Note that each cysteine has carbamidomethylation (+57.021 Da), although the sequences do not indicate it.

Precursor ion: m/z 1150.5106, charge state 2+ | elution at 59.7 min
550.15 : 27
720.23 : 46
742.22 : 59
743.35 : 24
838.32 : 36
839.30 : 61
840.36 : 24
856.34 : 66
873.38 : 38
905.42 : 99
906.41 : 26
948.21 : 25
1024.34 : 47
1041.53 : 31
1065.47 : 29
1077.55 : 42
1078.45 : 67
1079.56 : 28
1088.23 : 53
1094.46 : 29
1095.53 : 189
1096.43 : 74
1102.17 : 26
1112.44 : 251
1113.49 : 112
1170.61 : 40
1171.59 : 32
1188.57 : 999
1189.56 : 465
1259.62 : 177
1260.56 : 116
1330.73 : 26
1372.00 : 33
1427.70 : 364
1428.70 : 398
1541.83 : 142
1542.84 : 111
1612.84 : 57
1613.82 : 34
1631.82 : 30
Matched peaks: y4 at 550.15, y6 +GI at 720.23, y8 +GQ at 905.42, y10 +PW at 1188.57, y11 +A at 1259.62, y12 +A at 1330.73, y13 +P at 1427.70, y14 +N at 1541.83, y15 +A at 1612.84, b9 at 873.38, b11 +PA at 1041.53, b12 +A at 1112.44, y10-H2O at 1170.61, b8-NH3 at 742.22, b9-NH3 at 856.34, b11-NH3 at 1024.34, b12-H2O at 1094.46, b12-NH3 at 1095.53, b8-NH3+i at 743.35, y8+i at 906.41, b12-NH3+i at 1096.43, b12+i at 1113.49, y10+i at 1189.56, y11+i at 1260.56, y13+i at 1428.70, y14+i at 1542.84, y15+i at 1613.82
Candidate sequences:
  GNAGDCLANPAAPWGQGIDMER | 90%
Mods: only the fixed ones
Formula: C95H146N30O33S2
Theoretical neutral mass: 2299.0110 Da
Precursor mass error: -1.9 ppm
Matched intensity: 89%
Cleavages seen: 9 of 21
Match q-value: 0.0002
Measured neutral mass: 2299.007 Da

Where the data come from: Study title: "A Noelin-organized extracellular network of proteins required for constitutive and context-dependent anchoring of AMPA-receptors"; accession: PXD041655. Species in the dataset: Mus musculus and Rattus norvegicus. Conditions of this sample: method: Orbitrap Elite, nanoLC-MS/MS, CID top-10, positive; genotype: wild type; treatment: affinity purification with anti-GluA1-4 antibody mix. The digesting enzyme was trypsin. Precursors were fragmented using CID. MS2 resolution: low (0.5 m/z tolerance).